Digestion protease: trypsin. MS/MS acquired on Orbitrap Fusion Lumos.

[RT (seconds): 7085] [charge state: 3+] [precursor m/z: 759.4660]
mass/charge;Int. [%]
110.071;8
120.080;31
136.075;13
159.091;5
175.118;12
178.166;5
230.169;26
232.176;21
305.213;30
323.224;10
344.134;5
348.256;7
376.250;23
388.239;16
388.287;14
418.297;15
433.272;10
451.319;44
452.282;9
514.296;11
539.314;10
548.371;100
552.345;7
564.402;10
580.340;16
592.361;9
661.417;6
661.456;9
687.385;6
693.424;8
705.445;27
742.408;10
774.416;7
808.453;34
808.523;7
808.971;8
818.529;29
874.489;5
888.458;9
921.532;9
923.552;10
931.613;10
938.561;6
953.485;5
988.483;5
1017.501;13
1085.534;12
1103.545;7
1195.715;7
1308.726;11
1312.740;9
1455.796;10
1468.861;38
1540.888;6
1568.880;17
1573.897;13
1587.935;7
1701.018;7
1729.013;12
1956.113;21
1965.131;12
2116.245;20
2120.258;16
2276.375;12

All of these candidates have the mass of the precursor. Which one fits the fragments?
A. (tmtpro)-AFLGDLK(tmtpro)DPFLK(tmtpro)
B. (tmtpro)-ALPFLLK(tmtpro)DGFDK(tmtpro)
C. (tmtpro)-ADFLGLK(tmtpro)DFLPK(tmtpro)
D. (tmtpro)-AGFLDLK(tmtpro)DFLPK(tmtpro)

The answer is D, (tmtpro)-AGFLDLK(tmtpro)DFLPK(tmtpro). Number of matched b and y ions: 9 for A, 2 for B, 10 for C and 13 for D.

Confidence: 99%
Assignments:
y2	548.37
y1	451.32
b8	1468.86
b5	808.45
immonium F	120.08
intact tag	305.21
b1	376.25
b3	580.34
prec	2276.38
b10	1729.01
b2	433.27
y5	923.55
b6	921.53
y3	661.46
b4	693.42
a3	552.35
a1	348.26
y4	808.52
a10	1701.02
DLK(tmtpro) internal	661.42